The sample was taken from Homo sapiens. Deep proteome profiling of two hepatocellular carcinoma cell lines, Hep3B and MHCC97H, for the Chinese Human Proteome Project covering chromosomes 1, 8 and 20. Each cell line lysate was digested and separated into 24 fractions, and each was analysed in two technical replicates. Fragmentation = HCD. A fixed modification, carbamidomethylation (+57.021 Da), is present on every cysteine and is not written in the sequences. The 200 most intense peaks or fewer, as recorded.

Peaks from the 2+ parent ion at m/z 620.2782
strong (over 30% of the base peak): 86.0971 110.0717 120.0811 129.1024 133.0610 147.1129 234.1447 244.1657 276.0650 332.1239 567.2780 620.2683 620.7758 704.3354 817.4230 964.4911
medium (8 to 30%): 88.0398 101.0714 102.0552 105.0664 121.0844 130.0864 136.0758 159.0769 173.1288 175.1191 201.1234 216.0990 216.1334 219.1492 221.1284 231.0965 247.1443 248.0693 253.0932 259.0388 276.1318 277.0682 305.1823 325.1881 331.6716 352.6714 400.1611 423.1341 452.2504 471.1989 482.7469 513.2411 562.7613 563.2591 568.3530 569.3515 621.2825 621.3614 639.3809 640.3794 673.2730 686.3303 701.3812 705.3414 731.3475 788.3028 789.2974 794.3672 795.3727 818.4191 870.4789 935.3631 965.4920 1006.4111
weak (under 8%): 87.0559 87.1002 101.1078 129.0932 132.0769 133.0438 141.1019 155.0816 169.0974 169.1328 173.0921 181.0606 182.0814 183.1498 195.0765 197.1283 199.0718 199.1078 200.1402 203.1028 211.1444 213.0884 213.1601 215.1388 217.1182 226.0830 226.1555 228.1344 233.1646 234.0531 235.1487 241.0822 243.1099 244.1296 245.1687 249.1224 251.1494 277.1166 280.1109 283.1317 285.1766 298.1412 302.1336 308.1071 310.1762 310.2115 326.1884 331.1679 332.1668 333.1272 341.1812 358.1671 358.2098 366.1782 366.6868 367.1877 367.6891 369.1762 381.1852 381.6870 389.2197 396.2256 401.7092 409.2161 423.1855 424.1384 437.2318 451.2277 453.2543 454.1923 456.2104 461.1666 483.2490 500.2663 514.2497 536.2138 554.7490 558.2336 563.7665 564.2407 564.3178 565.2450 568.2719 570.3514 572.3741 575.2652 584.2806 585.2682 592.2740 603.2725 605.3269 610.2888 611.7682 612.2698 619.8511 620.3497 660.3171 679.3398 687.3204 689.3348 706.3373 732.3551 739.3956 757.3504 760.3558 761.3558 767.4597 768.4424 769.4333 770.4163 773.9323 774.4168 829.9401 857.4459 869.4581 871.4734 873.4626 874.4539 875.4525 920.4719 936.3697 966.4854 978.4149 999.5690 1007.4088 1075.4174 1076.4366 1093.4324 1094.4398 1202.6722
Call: DCFLHDFASK
Assignment confidence: 99%
PTMs: only the fixed ones | Elemental formula: C55H78N14O17S | Calculated mass: 1238.5390 Da | Mass error: +2.3 ppm | Intensity explained: 51% | Measured neutral mass: 1238.542 Da | Order not shown by the fragments: none
Explained peaks:
86.10,L/I immonium
87.10,L/I immonium isotope
88.04,a1+
101.11,K immonium
110.07,H immonium
120.08,F immonium
121.08,F immonium isotope
129.10,y1-H2O+
130.09,y1-NH3+
133.04,C(cam) immonium
147.11,y1+
159.08,internal AS
216.13,y2-H2O+
217.12,y2-NH3+
234.14,y2+
235.15,y2+ isotope
248.07,a2+
251.15,internal LH
253.09,internal HD
276.07,b2+
277.07,b2+ isotope
280.11,internal CF-CO
305.18,y3+
308.11,internal CF
352.67,y6++
366.18,internal LHD
400.16,internal HDF
409.22,y7++
423.13,b3+
424.14,b3+ isotope
452.25,y4+
453.25,y4+ isotope
471.20,internal HDFA
482.75,y8++
483.25,y8++ isotope
536.21,b4+
562.76,y9++
563.26,y9++ isotope
567.28,y5+
611.77,prec-NH3++
612.27,prec-NH3++ isotope
673.27,b5+
686.33,y6-H2O+
704.34,y6+
705.34,y6+ isotope
788.30,b6+
817.42,y7+
818.42,y7+ isotope
935.36,b7+
936.37,b7+ isotope
964.49,y8+
965.49,y8+ isotope
978.41,a8+
1006.41,b8+
1007.41,b8+ isotope
1093.43,b9+
1094.44,b9+ isotope